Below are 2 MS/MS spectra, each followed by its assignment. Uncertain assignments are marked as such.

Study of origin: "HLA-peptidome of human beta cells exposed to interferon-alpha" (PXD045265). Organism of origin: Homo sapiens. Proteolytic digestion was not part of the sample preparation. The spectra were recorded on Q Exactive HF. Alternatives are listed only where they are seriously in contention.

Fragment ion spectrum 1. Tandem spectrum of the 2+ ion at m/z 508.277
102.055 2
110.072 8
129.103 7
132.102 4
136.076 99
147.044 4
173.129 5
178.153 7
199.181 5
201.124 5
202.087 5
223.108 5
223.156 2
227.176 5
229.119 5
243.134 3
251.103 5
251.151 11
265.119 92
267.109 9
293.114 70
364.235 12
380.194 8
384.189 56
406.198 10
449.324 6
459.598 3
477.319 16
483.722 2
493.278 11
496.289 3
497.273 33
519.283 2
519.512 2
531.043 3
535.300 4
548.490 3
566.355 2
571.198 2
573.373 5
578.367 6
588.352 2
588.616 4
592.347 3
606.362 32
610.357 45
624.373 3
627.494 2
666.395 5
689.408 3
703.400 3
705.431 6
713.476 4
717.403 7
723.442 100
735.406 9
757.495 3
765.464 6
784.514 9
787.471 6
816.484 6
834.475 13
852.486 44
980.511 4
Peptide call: YEILIHDL (prob. 50%); YEILLHEV (prob. 45%)
The fragments do not clearly separate these candidates.
Peaks accounted for, taking the likeliest candidate: 132.102: y1, 384.189: y3, 497.273: y4, 610.357: y5, 723.442: y6, 852.486: y7, 293.114: b2, 406.198: b3, 519.283: b4, 229.119: y2-H2O, 592.347: y5-H2O, 705.431: y6-H2O, 834.475: y7-H2O, 265.119: a2, 199.181: internal IL-CO, 223.156: internal IH-CO, 227.176: internal IL, 243.134: internal EI, 251.151: internal IH, 364.235: internal LIH, 477.319: internal ILIH, 102.055: immonium E, 110.072: immonium H, 136.076: immonium Y

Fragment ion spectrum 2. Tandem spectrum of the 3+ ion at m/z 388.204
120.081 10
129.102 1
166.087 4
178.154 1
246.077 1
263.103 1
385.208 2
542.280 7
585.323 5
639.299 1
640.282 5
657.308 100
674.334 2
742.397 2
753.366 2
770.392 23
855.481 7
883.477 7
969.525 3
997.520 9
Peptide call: KFFM[Oxidation]SLLNF (prob. 55%); RRNDDIINF (prob. 35%)
The fragments do not clearly separate these candidates.
Peaks accounted for, taking the likeliest candidate: 166.087: y1, 657.308: b5, 770.392: b6, 883.477: b7, 997.520: b8, 263.103: y2-NH3, 639.299: b5-H2O, 640.282: b5-NH3, 753.366: b6-NH3, 742.397: a6, 855.481: a7, 969.525: a8, 120.081: immonium F